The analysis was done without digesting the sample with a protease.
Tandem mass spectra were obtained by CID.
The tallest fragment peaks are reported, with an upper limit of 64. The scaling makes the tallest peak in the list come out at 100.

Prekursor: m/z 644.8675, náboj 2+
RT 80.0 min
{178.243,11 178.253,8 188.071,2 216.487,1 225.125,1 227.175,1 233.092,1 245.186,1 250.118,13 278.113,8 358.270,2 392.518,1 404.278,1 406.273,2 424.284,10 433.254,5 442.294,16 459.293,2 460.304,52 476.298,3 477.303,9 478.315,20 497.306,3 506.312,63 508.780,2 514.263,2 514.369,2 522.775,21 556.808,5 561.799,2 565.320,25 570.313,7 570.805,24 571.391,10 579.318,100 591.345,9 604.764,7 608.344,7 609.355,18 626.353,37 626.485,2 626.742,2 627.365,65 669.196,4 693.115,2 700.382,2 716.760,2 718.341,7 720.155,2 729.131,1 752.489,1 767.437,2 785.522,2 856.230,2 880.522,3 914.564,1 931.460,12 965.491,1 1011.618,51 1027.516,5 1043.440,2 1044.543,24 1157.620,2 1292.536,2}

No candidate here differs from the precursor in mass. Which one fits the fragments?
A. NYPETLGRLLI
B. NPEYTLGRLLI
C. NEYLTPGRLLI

Answer A: NYPETLGRLLI. b and y ions with a match: 15 for A, 11 for B and 10 for C.

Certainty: 99%
Peaks accounted for:
579.32	b10^2
506.31	y9^2
1011.62	y9
570.81	b10-17^2
1044.54	b9
522.78	b9^2
250.12	a2
931.46	b8
571.39	y5
278.11	b2
570.31	b10-18^2
718.34	b6
1027.52	b9-17
497.31	y9-18^2
785.52	y7
358.27	y3
514.26	b9-17^2
1157.62	b10
514.37	y4
245.19	y2
227.18	y2-18
914.56	y8